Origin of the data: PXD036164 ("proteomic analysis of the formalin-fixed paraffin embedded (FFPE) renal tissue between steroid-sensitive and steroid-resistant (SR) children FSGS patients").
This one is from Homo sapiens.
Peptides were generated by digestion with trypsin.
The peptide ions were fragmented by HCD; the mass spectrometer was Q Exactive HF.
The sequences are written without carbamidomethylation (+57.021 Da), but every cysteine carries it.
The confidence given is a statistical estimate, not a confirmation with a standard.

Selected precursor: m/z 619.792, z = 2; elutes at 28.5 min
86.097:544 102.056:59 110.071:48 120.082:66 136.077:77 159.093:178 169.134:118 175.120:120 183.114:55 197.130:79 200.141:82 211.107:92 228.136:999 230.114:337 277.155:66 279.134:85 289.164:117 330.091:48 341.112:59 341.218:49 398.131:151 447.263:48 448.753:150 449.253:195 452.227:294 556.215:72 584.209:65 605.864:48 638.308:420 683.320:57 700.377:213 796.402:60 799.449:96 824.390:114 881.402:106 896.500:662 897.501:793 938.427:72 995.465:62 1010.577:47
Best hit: (fo)-ADDIINSSGYR
Confidence in the match: very weak
Neutral mass: 1237.569 Da
Peaks accounted for: imm. L/I 86.097; y1 175.120; imm. Y 136.077; y7 796.402; y6 683.320; b3 330.091